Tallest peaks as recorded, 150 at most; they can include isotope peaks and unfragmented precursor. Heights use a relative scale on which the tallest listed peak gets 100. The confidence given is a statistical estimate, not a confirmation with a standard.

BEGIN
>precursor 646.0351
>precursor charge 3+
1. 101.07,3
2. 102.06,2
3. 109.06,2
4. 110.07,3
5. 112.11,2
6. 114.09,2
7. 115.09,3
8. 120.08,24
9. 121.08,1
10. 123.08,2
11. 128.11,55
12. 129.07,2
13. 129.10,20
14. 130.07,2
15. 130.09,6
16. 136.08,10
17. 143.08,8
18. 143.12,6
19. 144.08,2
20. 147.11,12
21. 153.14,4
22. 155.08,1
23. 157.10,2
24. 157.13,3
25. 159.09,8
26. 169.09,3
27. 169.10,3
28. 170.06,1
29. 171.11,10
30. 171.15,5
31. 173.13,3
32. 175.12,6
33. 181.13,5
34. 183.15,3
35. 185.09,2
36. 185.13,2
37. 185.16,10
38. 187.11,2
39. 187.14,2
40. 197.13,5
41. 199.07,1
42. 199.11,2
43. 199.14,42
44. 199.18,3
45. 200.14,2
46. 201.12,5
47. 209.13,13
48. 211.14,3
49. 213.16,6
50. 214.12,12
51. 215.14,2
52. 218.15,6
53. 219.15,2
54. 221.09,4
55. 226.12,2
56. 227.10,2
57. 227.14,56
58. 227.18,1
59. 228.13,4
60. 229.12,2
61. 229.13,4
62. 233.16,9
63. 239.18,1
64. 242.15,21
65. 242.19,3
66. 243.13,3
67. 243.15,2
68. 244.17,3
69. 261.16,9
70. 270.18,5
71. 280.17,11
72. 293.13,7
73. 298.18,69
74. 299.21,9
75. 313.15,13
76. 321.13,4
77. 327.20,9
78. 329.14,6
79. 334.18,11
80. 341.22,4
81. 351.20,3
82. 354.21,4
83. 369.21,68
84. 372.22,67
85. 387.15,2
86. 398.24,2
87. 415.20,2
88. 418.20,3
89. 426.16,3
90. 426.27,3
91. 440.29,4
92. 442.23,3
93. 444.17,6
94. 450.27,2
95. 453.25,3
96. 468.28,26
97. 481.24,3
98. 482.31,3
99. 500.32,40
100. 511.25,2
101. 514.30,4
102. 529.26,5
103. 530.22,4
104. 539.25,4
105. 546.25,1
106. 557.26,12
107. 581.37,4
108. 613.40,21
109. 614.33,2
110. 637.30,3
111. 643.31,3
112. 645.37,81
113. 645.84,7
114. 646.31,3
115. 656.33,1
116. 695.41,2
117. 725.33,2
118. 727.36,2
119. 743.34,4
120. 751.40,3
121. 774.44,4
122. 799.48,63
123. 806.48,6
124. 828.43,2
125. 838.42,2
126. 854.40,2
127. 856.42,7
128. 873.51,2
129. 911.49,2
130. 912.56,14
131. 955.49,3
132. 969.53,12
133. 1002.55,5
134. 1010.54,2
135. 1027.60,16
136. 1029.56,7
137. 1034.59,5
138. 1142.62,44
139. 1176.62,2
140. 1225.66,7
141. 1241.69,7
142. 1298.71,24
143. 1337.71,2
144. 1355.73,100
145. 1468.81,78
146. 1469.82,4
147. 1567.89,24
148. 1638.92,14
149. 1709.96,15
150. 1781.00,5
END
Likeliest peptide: [+42.0106]-LAAAVLGGVDDIWIKPGAK, 85%
Modifications: acetylation on the N-terminus; Molecular formula: C90H146N22O25; Calculated mass: 1935.0829 Da; Precursor error: +0.3 ppm; Share of listed intensity explained: 72%; Backbone bonds with an ion: 17 of 18; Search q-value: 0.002
Explained peaks: int(GA-CO) (101.07) | int(AA-CO) (115.09) | a1 (128.11) | int(GA) (129.07) | y1-H2O (129.10) | y1-NH3 (130.09) | int(AA) (143.08) | int(AV-CO) (143.12) | y1 (147.11) | int(PG) (155.08) | int(GV) (157.10) | imm(W) (159.09) | int(AV) (171.11) | int(VL-CO) (185.16) | a2 (199.14) | y2-H2O (200.14) | y2-NH3 (201.12) | b2-H2O (209.13) | int(VL) (213.16) | int(AAA) (214.12) | y2 (218.15) | int(PGA) (226.12) | b2 (227.14) | int(LGG) (228.13) | int(DI) (229.12) | y5-NH3++ (242.15) | int(IK) (242.19) | a3 (270.18) | b3-H2O (280.17) | b3 (298.18) | int(VLGG) (327.20) | int(GGVD) (329.14) | a4 (341.22) | b4-H2O (351.20) | y4-H2O (354.21) | b4 (369.21) | y4 (372.22) | int(GVDD) (387.15) | int(DIW) (415.20) | a5 (440.29) | b5-H2O (450.27) | b5 (468.28) | y5 (500.32) | y9++ (514.30) | int(DDIW) (530.22) | b6 (581.37) | y6 (613.40) | b8 (695.41) | y7 (799.48) | y8 (912.56) | y9 (1027.60) | y10 (1142.62) | y11 (1241.69) | y12 (1298.71) | y13-H2O (1337.71) | y13 (1355.73) | y14 (1468.81) | y14 isotope (1469.82) | y15 (1567.89) | y16 (1638.92) | y17 (1709.96) | y18 (1781.00)

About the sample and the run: The sample material stems from Nicotiana benthamiana. Enzymatic digestion was performed using trypsin. The software merged each recognised isotope cluster into one peak at charge 1.